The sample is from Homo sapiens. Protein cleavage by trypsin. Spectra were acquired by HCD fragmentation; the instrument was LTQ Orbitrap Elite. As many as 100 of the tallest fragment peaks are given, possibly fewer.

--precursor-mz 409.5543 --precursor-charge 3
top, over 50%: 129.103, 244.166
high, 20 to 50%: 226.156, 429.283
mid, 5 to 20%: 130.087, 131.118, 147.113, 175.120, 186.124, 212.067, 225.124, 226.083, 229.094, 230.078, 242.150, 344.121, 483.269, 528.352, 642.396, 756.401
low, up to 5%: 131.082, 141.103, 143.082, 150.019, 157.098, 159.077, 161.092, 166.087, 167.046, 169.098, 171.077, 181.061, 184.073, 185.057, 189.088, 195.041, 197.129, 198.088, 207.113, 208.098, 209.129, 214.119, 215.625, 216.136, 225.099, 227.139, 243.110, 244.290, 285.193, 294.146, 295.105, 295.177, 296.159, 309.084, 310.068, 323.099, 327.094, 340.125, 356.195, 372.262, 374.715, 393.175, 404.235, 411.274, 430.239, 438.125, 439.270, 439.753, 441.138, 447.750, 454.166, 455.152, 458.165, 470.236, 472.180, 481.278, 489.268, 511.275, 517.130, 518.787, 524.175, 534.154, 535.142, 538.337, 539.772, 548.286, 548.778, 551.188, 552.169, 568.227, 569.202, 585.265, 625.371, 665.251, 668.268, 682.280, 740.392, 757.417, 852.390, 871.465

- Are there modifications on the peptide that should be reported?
  No modification to report.

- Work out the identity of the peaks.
  244.166  y2
129.103  y1-18
429.283  y4
226.156  y2-18
186.124  GK internal
242.150  b2
147.113  y1
528.352  y5
230.078  ND internal
225.124  b2-17
130.087  y1-17
344.121  NND internal
229.094  NN internal
642.396  y6
757.417  y7
470.236  b4
356.195  b3
585.265  b5
372.262  y3
243.110  QN internal
214.119  NV internal
227.139  y2-17
285.193  VGK internal
548.778  y10-17^2
458.165  NNDN internal
411.274  y4-18
871.465  y8
625.371  y6-17
682.280  b6-17
740.392  y7-17
548.286  y10-18^2
472.180  QNND internal
157.098  VG internal

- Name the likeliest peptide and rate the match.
  IQNNDNVGKPK, secure

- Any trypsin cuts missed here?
  None were missed.

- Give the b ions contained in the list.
  b2, b3, b4 and b5.

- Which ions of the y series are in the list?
  y1, y2, y3, y4, y5, y6, y7 and y8.